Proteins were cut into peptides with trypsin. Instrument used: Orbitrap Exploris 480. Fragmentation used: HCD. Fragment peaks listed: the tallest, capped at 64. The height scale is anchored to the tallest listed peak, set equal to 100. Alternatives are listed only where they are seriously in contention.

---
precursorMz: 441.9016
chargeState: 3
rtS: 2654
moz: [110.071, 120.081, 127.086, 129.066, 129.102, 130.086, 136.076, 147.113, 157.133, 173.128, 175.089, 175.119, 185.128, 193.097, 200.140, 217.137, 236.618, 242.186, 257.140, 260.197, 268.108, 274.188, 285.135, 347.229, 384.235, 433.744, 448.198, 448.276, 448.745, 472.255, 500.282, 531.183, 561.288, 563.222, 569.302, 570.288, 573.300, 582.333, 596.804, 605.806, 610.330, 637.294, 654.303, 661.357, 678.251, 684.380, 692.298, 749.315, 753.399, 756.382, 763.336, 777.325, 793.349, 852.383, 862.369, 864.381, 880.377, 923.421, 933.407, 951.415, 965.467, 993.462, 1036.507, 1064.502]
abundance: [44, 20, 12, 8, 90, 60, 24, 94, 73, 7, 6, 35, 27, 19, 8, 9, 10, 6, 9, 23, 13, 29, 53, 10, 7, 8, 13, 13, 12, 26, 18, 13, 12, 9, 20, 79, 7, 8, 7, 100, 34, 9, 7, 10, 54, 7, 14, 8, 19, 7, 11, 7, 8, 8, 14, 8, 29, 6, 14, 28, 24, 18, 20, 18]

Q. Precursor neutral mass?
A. With 1.00728 as the proton mass, (m/z − 1.00728) × 3 = 1322.683 Da.

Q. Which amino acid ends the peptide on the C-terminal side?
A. Lysine (K).

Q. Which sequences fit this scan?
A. LAGADRYETSLK
Conf.: firm

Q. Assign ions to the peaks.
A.
ion	m/z
y11++	605.806
y1	147.113
y1-H2O	129.102
y10++	570.288
a2	157.133
y1-NH3	130.086
b2	185.128
Y immonium	136.076
y2	260.197
a10	1036.507
b10	1064.502
y4	448.276
y10-H2O++	561.288
y7++	448.745
y3	347.229
y11-H2O++	596.804
y2-H2O	242.186

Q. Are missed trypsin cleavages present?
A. Cleavage was missed after R6, for a total of 1.

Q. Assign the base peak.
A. m/z 605.806 is assigned as y11++, that is, the last 11 residues (AGADRYETSLK), charge 2+.